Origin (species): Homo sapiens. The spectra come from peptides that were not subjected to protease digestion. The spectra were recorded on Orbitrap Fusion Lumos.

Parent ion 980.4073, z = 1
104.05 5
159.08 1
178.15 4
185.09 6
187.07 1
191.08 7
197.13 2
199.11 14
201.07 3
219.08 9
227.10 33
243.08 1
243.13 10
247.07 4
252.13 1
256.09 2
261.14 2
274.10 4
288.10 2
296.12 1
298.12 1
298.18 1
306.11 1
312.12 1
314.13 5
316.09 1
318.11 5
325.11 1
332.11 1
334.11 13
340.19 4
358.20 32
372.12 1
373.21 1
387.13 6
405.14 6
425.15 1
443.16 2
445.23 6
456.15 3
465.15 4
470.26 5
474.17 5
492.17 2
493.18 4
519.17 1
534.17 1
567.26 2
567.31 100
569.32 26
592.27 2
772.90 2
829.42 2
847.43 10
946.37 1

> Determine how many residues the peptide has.
It has 9 residues.

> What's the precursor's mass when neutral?
Multiplying (m/z − 1.00728) by 1 gives a neutral mass of 979.400 Da.

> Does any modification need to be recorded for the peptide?
No, none to report.

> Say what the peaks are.
358.20 = y3, 243.13 = y2-H2O, 219.08 = b2, 191.08 = a2, 445.23 = y4, 104.05 = immonium M, 465.15 = b4, 340.19 = y3-H2O, 261.14 = y2

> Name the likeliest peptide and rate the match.
1. MSMDASPEL, probability 99%

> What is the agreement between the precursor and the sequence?
The m/z calculates to 980.4063, so the error is +1.0 ppm.

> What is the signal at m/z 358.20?
What appears at m/z 358.20 is y3, namely the last 3 residues (PEL), charge 1+.